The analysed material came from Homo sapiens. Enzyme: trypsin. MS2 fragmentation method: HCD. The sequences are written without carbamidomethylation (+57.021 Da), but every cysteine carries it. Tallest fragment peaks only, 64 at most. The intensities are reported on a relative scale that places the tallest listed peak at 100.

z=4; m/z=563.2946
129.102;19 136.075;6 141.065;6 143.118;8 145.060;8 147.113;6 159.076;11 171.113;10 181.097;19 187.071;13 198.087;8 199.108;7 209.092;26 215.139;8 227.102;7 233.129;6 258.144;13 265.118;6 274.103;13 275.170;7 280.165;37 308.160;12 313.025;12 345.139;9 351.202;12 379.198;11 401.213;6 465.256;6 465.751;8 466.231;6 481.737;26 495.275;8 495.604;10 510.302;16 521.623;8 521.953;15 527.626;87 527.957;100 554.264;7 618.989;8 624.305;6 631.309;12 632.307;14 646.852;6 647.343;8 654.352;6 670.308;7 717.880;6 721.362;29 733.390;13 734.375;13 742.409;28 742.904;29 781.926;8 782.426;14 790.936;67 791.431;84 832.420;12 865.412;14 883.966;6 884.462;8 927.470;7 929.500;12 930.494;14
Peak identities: 147.11 -> y1 +K, 275.17 -> y2 +Q, 733.39 -> y6, 929.50 -> y8 +PV, 465.26 -> y8^2, 742.41 -> y13^2, 495.28 -> y13^3, 790.94 -> y14^2 +P, 527.63 -> y14^3, 883.97 -> y16^2 +GE, 227.10 -> b2 +EP, 670.31 -> b7, 129.10 -> y1-H2O, 258.14 -> y2-NH3, 781.93 -> y14-H2O^2, 782.43 -> y14-NH3^2, 209.09 -> b2-H2O, 308.16 -> b3-H2O, 379.20 -> b4-H2O, 466.23 -> b5-H2O, 199.11 -> a2, 274.10 -> int SGE, 345.14 -> int ASGE, 495.60 -> y13^3 13C, 527.96 -> y14^3 13C, 742.90 -> y13^2 13C, 791.43 -> y14^2 13C, 884.46 -> y16^2 13C
Candidates: {"EPVASGEPPTVKEPVSNKEQK": "very likely"}
Modified residues: none; Calculated monoisotopic mass: 2249.1539 Da; Error: -2.1 ppm; Explained intensity: 60%; Neutral mass: 2249.149 Da